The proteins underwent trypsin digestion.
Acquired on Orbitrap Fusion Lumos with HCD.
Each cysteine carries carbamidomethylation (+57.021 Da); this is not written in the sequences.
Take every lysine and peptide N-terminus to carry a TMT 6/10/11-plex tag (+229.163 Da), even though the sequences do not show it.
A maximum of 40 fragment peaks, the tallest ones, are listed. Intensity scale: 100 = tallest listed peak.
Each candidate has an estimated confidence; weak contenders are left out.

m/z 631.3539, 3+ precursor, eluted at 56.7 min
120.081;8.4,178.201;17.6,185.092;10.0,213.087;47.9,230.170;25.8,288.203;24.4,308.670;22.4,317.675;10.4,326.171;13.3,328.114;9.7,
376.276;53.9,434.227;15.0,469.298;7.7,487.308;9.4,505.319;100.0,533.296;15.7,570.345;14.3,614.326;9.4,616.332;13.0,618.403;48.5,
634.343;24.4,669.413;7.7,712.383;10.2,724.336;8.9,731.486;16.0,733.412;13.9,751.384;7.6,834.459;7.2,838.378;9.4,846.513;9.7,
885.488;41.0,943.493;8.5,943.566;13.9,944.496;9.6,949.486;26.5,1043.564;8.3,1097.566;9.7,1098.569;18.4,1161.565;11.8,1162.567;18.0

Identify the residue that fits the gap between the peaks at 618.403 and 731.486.
They sit 113.083 apart, and that matches leucine or isoleucine (L/I) (residue mass 113.084).

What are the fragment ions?
- 185.092: int DP-CO
- 213.087: int DP
- 230.170: whole tag
- 326.171: int PDL
- 328.114: int DPD
- 376.276: y1+
- 434.227: b2+
- 469.298: b3-CH4SO+
- 487.308: y2-H2O+
- 505.319: y2+
- 533.296: b3+
- 570.345: b4-CH4SO+
- 616.332: b4-H2O+
- 618.403: y3+
- 634.343: b4+
- 669.413: b5-CH4SO+
- 731.486: y4+
- 733.412: b5+
- 834.459: b6+
- 846.513: y5+
- 885.488: b7-CH4SO+
- 943.566: y6+
- 949.486: b7+
- 1097.566: b9-CH4SO+
- 1161.565: b9+

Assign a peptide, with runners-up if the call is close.
1. GM(ox)VTVTDPDLIEK | 99%

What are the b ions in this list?
b2, b3, b4, b5, b6, b7 and b9.

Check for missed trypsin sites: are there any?
No, none.

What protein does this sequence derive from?
Ubiquitin-like modifier-activating enzyme 6 (Uba6, Q8C7R4), residues 491 to 503.

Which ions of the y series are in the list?
y1, y2, y3, y4, y5 and y6.